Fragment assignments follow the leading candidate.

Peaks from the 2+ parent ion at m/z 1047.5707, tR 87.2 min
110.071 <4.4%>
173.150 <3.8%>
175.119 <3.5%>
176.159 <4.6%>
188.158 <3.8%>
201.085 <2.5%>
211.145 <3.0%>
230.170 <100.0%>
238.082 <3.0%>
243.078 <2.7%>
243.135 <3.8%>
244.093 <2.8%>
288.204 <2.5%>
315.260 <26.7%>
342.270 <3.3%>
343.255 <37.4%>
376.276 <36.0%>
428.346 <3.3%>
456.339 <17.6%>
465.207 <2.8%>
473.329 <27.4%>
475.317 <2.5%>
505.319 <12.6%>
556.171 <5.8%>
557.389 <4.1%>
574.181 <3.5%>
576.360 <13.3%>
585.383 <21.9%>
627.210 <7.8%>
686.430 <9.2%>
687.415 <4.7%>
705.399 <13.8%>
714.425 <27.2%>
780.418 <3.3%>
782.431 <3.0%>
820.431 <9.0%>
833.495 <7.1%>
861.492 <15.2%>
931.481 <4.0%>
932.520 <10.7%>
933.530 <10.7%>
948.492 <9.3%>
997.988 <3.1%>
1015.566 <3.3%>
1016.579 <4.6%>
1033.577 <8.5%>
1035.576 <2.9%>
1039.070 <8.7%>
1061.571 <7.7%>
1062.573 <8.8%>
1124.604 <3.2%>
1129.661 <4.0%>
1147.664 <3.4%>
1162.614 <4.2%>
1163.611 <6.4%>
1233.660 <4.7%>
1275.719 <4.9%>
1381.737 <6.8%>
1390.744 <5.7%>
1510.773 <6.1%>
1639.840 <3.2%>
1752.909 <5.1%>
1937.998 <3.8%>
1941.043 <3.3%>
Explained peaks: 230.170 whole tag, 243.135 internal-LE, 244.093 internal-QD, 315.260 a1, 343.255 b1, 376.276 y1, 428.346 a2, 456.339 b2, 505.319 y2, 557.389 a3, 576.360 y3, 585.383 b3, 686.430 a4, 705.399 y4, 714.425 b4, 820.431 y5, 833.495 a5, 861.492 b5, 932.520 b6, 933.530 b6+i, 948.492 y6, 1015.566 b7-H2O, 1033.577 b7, 1039.070 parent-NH3^2, 1061.571 y7, 1062.573 y7+i, 1162.614 y8, 1233.660 y9
Sequence: (+229.16)-ILEEFATLQDEAEK(+229.16) (confidence 99%)
Molecular formula: C88[13C]8H154N18[15N]2O31
Theoretical neutral mass: 2093.1298 Da
Precursor error: -1.4 ppm
Matched intensity: 72%
Backbone bonds with an ion: 13 of 13
Precursor neutral mass: 2093.127 Da
Specificity: one end was not made by the enzyme
Order not fixed by the main ion series: none

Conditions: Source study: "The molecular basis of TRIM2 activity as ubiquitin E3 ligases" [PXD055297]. The study covers Homo sapiens and Mus musculus. Recorded for this sample: method: TMT isobaric labelling, high pH reversed-phase fractionation, nanoLC-MS/MS DDA; fraction: fraction 10. Proteins were digested with trypsin. Frag. method: HCD.